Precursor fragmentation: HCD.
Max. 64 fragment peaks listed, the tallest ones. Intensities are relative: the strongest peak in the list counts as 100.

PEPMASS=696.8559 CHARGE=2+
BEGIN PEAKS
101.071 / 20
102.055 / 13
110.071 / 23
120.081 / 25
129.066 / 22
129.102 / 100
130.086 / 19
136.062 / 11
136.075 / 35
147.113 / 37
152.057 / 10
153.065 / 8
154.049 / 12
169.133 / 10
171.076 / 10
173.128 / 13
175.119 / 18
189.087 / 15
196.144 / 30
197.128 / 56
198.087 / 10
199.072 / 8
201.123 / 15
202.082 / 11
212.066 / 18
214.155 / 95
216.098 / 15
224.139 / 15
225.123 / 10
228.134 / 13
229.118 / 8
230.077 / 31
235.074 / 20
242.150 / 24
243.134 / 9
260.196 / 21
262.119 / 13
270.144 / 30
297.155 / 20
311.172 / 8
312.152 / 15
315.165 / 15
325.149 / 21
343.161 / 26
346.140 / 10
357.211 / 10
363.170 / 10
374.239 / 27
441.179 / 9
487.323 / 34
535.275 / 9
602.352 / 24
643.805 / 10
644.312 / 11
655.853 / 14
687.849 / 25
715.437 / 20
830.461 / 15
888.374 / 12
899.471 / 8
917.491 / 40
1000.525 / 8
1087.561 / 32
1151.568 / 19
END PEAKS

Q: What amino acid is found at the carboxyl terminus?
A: It is lysine (K).

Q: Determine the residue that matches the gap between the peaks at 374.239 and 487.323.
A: They sit 113.084 apart, and that matches leucine or isoleucine (L/I) (residue mass 113.084).

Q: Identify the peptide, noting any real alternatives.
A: QISM[+15.9949]SDIDLNLK (confidence 0.99)

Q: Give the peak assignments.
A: 101.071 = a_1, 129.102 = y_1-H2O, 130.086 = y_1-NH3, 147.113 = y_1, 214.155 = a_2, 224.139 = b_2-H2O, 225.123 = b_2-NH3, 242.150 = b_2, 260.196 = y_2, 311.172 = b_3-H2O, 312.152 = b_3-NH3, 343.161 = DLN internal, 357.211 = y_3-NH3, 374.239 = y_3, 487.323 = y_4, 602.352 = y_5, 687.849 = prec-H2O^2, 715.437 = y_6, 830.461 = y_7, 888.374 = b_8-H2O, 899.471 = y_8-H2O, 917.491 = y_8, 1000.525 = y_9-CH4SO, 1087.561 = y_10-CH4SO, 1151.568 = y_10

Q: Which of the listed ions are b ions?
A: b2.

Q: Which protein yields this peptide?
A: Neuroblast differentiation-associated protein AHNAK (AHNAK, Q09666), residues 4518 to 4529.

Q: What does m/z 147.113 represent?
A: For m/z 147.113, the assignment is y_1: the last residue (K), charge 1+.